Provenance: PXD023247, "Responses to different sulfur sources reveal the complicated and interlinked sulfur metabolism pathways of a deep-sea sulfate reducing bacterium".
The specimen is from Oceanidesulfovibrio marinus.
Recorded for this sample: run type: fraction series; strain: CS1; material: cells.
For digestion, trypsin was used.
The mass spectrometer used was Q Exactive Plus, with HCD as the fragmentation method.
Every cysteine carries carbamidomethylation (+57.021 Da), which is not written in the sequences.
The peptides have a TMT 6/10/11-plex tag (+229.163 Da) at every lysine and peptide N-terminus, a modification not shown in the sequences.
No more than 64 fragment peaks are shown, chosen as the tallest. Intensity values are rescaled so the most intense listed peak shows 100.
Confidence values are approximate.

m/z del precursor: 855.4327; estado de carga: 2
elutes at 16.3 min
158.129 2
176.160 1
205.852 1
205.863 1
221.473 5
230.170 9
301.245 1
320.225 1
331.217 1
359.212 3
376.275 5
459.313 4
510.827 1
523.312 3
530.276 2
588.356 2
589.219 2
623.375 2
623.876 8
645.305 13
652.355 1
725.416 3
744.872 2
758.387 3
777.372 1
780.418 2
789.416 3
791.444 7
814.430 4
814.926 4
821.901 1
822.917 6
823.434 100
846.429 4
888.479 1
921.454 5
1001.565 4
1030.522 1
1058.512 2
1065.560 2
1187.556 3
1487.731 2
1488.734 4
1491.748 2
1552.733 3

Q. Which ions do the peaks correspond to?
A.
376.275 → y1 +K
523.312 → y2 +M[Oxidation]
652.355 → y3 +E
789.416 → y4 +H
1065.560 → y6 +LY
359.212 → b1 +E
530.276 → b3 +GN
645.305 → b4 +D
758.387 → b5 +L
921.454 → b6 +Y
1058.512 → b7 +H
1187.556 → b8 +E
459.313 → y2-CH4SO
588.356 → y3-CH4SO
725.416 → y4-CH4SO
888.479 → y5-CH4SO
1001.565 → y6-CH4SO
331.217 → a1
1030.522 → a7
823.434 → precursor-CH4SO^2
846.429 → precursor-H2O^2
230.170 → whole tag

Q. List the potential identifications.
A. EGNDLYHEM[Oxidation]K [very strong, 99%]

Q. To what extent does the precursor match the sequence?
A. m/z (calc) = 855.4321; error = +0.7 ppm.

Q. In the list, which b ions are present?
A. b1, b3, b4, b5, b6, b7 and b8.

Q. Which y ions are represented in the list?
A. y1, y2, y3, y4 and y6.

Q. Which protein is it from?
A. F0F1 ATP synthase subunit beta (DQK91_23480, A0A6P1ZCF9), residues 111 to 120; number of other genes with the same peptide: 1.